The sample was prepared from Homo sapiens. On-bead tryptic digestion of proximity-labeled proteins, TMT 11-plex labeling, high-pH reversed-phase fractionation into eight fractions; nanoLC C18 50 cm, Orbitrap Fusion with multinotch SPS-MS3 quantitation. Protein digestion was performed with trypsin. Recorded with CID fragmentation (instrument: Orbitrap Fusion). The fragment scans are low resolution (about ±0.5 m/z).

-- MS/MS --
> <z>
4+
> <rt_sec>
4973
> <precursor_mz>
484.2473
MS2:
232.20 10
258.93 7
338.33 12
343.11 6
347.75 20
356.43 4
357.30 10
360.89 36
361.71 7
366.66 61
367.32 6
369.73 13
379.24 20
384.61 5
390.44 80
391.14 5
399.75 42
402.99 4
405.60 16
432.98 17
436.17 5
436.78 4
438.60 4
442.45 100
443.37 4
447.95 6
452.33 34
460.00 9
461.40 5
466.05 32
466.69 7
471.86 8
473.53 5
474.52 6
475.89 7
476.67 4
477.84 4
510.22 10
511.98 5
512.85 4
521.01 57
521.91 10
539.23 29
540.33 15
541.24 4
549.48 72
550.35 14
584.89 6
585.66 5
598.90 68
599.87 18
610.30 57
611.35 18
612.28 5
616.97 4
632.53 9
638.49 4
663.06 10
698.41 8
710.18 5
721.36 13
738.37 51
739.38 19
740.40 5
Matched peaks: 232.20 [y2 +GR], 379.24 [y3 +F], 539.23 [y4 +C(cam)], 610.30 [y5 +A], 738.37 [y6 +Q], 369.73 [y6^2], 447.95 [y8^2 +GV], 452.33 [b5^2], 521.01 [b6^2 +H], 549.48 [b7^2 +G], 366.66 [b7^3], 598.90 [b8^2 +V], 399.75 [b8^3], 663.06 [b9^2 +Q], 442.45 [b9^3], 698.41 [b10^2 +A], 466.05 [b10^3], 721.36 [y6-17], 611.35 [y5 13C], 739.38 [y6 13C]
Hits: {"(tmt)-RLW(diox)ADHGVQAC(cam)FGR": "favoured, 70%", "something else": "outside chance, 30%"}